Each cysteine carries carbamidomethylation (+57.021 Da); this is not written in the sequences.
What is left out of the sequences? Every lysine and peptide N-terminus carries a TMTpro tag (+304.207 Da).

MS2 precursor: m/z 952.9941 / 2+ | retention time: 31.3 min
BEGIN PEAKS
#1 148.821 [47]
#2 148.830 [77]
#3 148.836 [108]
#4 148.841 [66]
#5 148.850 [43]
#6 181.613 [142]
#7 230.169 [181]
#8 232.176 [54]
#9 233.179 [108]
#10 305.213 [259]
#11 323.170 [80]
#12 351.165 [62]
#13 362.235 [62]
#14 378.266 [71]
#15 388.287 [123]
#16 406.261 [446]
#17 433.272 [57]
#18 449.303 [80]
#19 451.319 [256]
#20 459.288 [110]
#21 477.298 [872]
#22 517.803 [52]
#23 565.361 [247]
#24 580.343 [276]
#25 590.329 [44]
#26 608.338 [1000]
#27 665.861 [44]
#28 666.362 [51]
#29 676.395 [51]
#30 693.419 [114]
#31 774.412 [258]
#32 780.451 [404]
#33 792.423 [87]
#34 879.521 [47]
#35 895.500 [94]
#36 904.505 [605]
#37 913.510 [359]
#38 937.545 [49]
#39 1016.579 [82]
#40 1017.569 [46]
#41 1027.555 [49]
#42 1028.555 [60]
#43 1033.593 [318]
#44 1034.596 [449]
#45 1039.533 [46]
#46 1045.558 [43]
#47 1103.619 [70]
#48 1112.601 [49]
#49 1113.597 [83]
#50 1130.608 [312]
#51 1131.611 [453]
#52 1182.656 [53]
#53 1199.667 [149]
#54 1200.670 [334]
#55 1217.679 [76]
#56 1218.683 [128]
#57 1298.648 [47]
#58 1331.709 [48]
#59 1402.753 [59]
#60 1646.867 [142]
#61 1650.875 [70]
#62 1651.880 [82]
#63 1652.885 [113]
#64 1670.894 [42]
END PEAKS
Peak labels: y1+ = 451.32 | y2+ = 565.36 | y3+ = 693.42 | y4+ = 780.45 | y5+ = 879.52 | y7+ = 1033.59 | b1+ = 406.26 | b2+ = 477.30 | b3+ = 608.34 | y3-NH3+ = 676.40 | y9-H3PO4+ = 1199.67 | y10-H3PO4++ = 665.86 | b2-H2O+ = 459.29 | b3-H2O+ = 590.33 | b5-H3PO4+ = 774.41 | b8-H3PO4+ = 1027.56 | a1+ = 378.27 | a2+ = 449.30 | a3+ = 580.34 | cleaved tag = 305.21 | y10-H3PO4++ M+1 = 666.36 | b8-H3PO4+ M+1 = 1028.56
Interpretation: TAMPS(+79.97)PGVSQNK
Probability: 0.99
Elemental formula: C66[13C]14H136N17[15N]4O27PS
Precursor error: +0.7 ppm
Intensity explained: 50%
Cleavages seen: 9 of 11
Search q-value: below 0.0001
From protein: B-cell CLL/lymphoma 9-like protein (BCL9L, Q86UU0)
Residues: 1013-1024
Stretches of unproven order: P4-S5, P6-G7

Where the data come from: The sample derives from Homo sapiens. Sample details: strain: RPE1; material: cells; tmt mix: wild type and Cdh1 mutant, barasertib and untreated. Protease: trypsin. Precursors were fragmented using HCD; instrument: Orbitrap Eclipse.